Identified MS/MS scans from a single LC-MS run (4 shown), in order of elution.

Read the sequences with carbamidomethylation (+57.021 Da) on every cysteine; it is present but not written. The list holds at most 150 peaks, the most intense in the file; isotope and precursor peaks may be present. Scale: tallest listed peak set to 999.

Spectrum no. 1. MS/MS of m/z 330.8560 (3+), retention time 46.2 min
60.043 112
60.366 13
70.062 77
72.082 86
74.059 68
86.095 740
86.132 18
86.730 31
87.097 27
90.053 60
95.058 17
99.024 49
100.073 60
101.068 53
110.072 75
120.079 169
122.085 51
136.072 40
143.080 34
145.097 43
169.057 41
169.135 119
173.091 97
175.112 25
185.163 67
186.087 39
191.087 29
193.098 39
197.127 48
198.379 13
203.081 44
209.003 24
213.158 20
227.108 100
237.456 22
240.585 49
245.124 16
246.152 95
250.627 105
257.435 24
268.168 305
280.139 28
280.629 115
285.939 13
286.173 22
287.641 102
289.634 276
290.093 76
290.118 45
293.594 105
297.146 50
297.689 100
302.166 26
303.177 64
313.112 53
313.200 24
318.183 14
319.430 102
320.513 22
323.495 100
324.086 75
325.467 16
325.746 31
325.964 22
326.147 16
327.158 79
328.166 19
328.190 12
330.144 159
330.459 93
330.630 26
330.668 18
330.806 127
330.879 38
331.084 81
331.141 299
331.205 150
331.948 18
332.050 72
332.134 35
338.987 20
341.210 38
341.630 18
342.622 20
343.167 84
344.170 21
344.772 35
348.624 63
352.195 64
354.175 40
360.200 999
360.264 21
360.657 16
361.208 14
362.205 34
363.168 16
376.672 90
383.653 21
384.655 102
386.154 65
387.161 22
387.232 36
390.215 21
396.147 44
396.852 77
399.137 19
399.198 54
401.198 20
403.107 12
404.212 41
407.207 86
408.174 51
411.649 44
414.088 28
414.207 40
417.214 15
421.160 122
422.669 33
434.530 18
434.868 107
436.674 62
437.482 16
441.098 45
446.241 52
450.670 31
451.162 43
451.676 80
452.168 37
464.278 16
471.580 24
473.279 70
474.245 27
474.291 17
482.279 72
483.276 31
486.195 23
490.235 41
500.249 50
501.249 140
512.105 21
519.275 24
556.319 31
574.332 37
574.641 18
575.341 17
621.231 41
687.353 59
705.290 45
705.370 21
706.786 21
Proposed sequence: ATLMTLGQR (90%)
Mods: none | Monoisotopic mass: 989.5328 Da | Intensity explained: 29%
Assignments:
| m/z | ion |
|---|---|
| 74.059 | T immonium |
| 86.095 | L/I immonium |
| 145.097 | a(2) |
| 173.091 | b(2) |
| 268.168 | b(3)-H2O |
| 286.173 | b(3) |
| 303.177 | y(2) |
| 343.167 | y(3)-NH3 |
| 344.170 | y(3)-NH3 isotope |
| 360.200 | y(3) |
| 399.198 | b(4)-H2O |
| 417.214 | b(4) |
| 473.279 | y(4) |
| 500.249 | b(5)-H2O |
| 556.319 | y(5)-H2O |
| 574.332 | y(5) |
| 687.353 | y(6)-H2O |
| 705.370 | y(6) |

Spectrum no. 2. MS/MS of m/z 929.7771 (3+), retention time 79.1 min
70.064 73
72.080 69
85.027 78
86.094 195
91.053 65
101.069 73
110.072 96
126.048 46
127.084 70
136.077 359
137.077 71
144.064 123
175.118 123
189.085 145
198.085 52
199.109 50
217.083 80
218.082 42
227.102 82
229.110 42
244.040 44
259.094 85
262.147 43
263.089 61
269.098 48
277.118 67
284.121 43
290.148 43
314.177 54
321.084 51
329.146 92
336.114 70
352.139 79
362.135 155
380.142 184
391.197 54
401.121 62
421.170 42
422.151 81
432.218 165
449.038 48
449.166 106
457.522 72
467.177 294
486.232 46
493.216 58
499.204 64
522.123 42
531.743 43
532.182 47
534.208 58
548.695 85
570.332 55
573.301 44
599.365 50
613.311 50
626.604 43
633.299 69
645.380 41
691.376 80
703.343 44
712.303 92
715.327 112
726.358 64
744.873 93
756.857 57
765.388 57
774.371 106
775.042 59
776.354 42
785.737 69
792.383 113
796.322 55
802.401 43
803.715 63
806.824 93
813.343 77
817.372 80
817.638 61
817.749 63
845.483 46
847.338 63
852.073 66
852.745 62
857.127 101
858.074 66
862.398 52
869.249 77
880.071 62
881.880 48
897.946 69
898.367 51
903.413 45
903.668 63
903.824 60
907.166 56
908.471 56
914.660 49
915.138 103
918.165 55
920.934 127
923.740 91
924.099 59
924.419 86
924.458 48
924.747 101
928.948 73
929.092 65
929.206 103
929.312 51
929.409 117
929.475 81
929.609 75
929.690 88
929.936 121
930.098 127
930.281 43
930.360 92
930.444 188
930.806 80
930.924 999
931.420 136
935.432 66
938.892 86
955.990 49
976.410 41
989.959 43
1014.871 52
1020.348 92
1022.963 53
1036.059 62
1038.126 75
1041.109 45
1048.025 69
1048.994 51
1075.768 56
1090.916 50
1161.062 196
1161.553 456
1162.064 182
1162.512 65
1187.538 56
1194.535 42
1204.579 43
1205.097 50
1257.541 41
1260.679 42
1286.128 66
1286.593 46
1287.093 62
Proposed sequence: DTYSPESVLFHAGSGNYGINSTVESR (90%)
Mods: none | Monoisotopic mass: 2786.2784 Da | Intensity explained: 21%
Assignments:
| m/z | ion |
|---|---|
| 70.064 | P immonium |
| 72.080 | V immonium |
| 86.094 | L/I immonium |
| 110.072 | H immonium |
| 136.077 | Y immonium |
| 175.118 | y(1) |
| 189.085 | a(2) |
| 217.083 | b(2) |
| 262.147 | y(2) |
| 362.135 | b(3)-H2O |
| 380.142 | b(3) |
| 391.197 | y(3) |
| 449.166 | b(4)-H2O |
| 467.177 | b(4) |
| 573.301 | y(5)-H2O |
| 774.371 | y(7)-H2O |
| 792.383 | y(7) |
| 924.099 | prec-NH3^3+ |
| 989.959 | b(19)-NH3^2+ |
| 1048.025 | y(20)^2+ |
| 1161.062 | y(22)^2+ |
| 1204.579 | y(23)^2+ |
| 1286.128 | y(24)^2+ |

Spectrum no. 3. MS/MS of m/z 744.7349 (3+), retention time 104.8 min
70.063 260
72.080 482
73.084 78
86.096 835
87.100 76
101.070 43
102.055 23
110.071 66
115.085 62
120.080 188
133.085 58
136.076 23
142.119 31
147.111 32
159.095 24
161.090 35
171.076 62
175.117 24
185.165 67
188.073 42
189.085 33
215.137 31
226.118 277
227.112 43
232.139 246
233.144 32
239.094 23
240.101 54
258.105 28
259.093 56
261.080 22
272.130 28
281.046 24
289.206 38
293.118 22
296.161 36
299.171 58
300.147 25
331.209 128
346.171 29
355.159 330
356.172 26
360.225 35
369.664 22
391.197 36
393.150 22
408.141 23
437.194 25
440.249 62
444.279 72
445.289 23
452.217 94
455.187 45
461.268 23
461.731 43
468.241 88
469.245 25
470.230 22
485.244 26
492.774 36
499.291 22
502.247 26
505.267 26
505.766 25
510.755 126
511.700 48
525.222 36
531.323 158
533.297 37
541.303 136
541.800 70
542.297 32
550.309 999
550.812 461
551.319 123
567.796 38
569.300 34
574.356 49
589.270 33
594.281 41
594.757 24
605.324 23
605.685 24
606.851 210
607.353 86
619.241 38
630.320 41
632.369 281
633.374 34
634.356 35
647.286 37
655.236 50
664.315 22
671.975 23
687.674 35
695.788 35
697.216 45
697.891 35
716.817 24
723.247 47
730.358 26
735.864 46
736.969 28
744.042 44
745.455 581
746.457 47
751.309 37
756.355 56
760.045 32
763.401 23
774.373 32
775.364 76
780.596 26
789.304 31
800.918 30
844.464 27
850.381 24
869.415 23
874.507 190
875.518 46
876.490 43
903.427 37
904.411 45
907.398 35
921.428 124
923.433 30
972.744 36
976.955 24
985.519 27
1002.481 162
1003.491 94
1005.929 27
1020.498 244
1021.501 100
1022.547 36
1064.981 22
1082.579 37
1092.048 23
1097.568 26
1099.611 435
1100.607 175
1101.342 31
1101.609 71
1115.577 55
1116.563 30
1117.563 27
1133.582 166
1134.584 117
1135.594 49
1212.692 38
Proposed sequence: IGQGESTTFVLPQELTSLVGR (99%)
Mods: none | Monoisotopic mass: 2231.1798 Da | Intensity explained: 67%
Assignments:
| m/z | ion |
|---|---|
| 70.063 | P immonium |
| 72.080 | V immonium |
| 73.084 | V immonium isotope |
| 86.096 | L/I immonium |
| 87.100 | L/I immonium isotope |
| 101.070 | Q immonium |
| 102.055 | E immonium |
| 120.080 | F immonium |
| 161.090 | int(ST-CO) |
| 171.076 | int(ST-H2O) |
| 175.117 | y(1) |
| 189.085 | int(ST) |
| 215.137 | int(LT) |
| 226.118 | int(PQ) |
| 232.139 | y(2) |
| 233.144 | y(2) isotope |
| 299.171 | b(3) |
| 331.209 | y(3) |
| 355.159 | int(PQE) |
| 360.225 | int(FVL) |
| 492.774 | y(9)-H2O^2+ |
| 531.323 | y(5) |
| 541.303 | y(10)-H2O^2+ |
| 541.800 | y(10)-H2O^2+ isotope |
| 542.297 | y(10)-H2O^2+ 2nd isotope |
| 550.309 | y(10)^2+ |
| 550.812 | y(10)^2+ isotope |
| 551.319 | y(10)^2+ 2nd isotope |
| 606.851 | y(11)^2+ |
| 607.353 | y(11)^2+ isotope |
| 632.369 | y(6) |
| 633.374 | y(6) isotope |
| 756.355 | b(8)-H2O |
| 874.507 | y(8) |
| 875.518 | y(8) isotope |
| 903.427 | b(9)-H2O |
| 904.411 | b(9)-NH3 |
| 921.428 | b(9) |
| 985.519 | y(9)-NH3 |
| 1002.481 | b(10)-H2O |
| 1003.491 | b(10)-H2O isotope |
| 1020.498 | b(10) |
| 1021.501 | b(10) isotope |
| 1022.547 | y(19)-H2O^2+ |
| 1082.579 | y(10)-NH3 |
| 1099.611 | y(10) |
| 1100.607 | y(10) isotope |
| 1101.609 | y(10) 2nd isotope |
| 1115.577 | b(11)-H2O |
| 1116.563 | b(11)-NH3 |
| 1117.563 | b(11)-NH3 isotope |
| 1133.582 | b(11) |
| 1134.584 | b(11) isotope |
| 1135.594 | b(11) 2nd isotope |
| 1212.692 | y(11) |

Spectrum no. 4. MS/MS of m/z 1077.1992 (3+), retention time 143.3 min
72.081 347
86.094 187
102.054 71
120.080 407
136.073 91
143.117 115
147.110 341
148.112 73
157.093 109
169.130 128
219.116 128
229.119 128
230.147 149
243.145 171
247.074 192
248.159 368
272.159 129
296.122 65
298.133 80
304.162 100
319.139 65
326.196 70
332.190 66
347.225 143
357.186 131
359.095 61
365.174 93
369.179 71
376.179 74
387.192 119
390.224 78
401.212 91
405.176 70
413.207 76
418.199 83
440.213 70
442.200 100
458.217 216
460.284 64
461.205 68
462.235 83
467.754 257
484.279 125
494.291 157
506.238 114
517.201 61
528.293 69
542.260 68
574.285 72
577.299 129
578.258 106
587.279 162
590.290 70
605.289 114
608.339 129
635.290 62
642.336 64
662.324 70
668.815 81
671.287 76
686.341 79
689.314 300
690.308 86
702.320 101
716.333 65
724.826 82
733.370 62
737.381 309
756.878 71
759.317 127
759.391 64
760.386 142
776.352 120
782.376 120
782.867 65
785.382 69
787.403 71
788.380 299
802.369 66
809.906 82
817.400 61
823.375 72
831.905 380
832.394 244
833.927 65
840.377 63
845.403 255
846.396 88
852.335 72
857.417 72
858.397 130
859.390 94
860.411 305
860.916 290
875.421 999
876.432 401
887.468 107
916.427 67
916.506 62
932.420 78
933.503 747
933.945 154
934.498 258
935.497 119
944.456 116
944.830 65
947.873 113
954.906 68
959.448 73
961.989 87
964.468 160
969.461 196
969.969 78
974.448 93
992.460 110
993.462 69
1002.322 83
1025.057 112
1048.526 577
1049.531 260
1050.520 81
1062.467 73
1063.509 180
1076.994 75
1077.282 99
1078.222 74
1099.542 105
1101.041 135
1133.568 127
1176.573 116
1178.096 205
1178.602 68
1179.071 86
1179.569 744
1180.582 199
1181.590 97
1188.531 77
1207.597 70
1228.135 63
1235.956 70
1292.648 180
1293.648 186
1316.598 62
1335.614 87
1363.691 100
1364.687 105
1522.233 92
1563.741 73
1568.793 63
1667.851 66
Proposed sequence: AVTDAFGNVPSEFLDVGFALMDPVENFVTK (99%)
Mods: none | Monoisotopic mass: 3228.5689 Da | Intensity explained: 50%
Assignments:
| m/z | ion |
|---|---|
| 72.081 | V immonium |
| 86.094 | L/I immonium |
| 102.054 | E immonium |
| 120.080 | F immonium |
| 143.117 | a(2) |
| 147.110 | y(1) |
| 148.112 | y(1) isotope |
| 229.119 | int(LD) |
| 230.147 | y(2)-H2O |
| 247.074 | int(MD) |
| 248.159 | y(2) |
| 272.159 | b(3) |
| 304.162 | int(VGF) |
| 319.139 | int(FGN) |
| 347.225 | y(3) |
| 369.179 | b(4)-H2O |
| 387.192 | b(4) |
| 440.213 | b(5)-H2O |
| 458.217 | b(5) |
| 462.235 | int(NFVT) |
| 494.291 | y(4) |
| 574.285 | int(PSEFL) |
| 577.299 | a(6) |
| 587.279 | b(6)-H2O |
| 590.290 | y(10)^2+ |
| 605.289 | b(6) |
| 608.339 | y(5) |
| 662.324 | b(7) |
| 689.314 | int(PSEFLD) |
| 737.381 | y(6) |
| 759.317 | b(8)-NH3 |
| 776.352 | b(8) |
| 833.927 | y(15)^2+ |
| 857.417 | b(9)-H2O |
| 858.397 | b(9)-NH3 |
| 875.421 | b(9) |
| 876.432 | b(9) isotope |
| 933.503 | y(8) |
| 1048.526 | y(9) |
| 1049.531 | y(9) isotope |
| 1178.096 | y(21)^2+ |
| 1178.602 | y(21)^2+ isotope |
| 1179.569 | y(10) |
| 1180.582 | y(10) isotope |
| 1181.590 | y(10) 2nd isotope |
| 1188.531 | b(12) |
| 1292.648 | y(11) |
| 1293.648 | y(11) isotope |
| 1335.614 | b(13) |
| 1363.691 | y(12) |
| 1364.687 | y(12) isotope |
| 1563.741 | b(15) |

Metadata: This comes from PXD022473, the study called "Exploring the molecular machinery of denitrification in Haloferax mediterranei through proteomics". The specimen is from Haloferax mediterranei ATCC 33500. Sample details: strain: R-4 (ATCC 33500); material: membrane fraction (detergent micelles); genotype: wild type; treatment: anaerobic with 50 mM nitrate (denitrifying); time: 6 days anaerobic incubation; medium: 20% salt water with 0.5% yeast extract; extract: Triton X-100 solubilised membrane proteins; method: reversed-phase peptide LC, positive ESI QTOF, Auto MS/MS. Digestion of the proteins employed trypsin. MS2 fragmentation method: CID.